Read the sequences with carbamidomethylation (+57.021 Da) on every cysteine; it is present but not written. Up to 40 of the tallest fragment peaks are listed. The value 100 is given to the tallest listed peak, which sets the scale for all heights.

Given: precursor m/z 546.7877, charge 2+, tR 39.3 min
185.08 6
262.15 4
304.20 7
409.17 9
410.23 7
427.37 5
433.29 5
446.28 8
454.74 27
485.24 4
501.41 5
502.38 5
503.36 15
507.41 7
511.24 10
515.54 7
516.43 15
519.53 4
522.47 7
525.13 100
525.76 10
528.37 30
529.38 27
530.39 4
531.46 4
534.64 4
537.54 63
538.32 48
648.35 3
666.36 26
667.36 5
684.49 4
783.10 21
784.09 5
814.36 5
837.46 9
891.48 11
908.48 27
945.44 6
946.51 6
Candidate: ALAK[+43.0058]EQFDK, 0.90
Modifications: carbamylation on K4
Matched intensity: 31%
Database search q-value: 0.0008
Species: Bacillus subtilis
Neutral mass: 1091.561 Da
Marked peaks:
y2 262.15
y3 409.17
y5 666.36
y6 837.46
y7 908.48
y7^2 454.74
y8^2 511.24
b2 185.08
b4 427.37
b6 684.49
b8 946.51
y5-H2O 648.35
y7-NH3 891.48
b7-NH3 814.36
a5 528.37

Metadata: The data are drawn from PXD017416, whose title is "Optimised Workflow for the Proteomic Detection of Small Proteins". Species: Bacillus subtilis subsp. subtilis str. 168. Conditions of this sample: strain: 168 trp+; material: cells; extract: Lys-C digest; method: LTQ Orbitrap Elite, CID. The spectra were recorded with CID fragmentation. The fragment scans are low resolution (about ±0.5 m/z).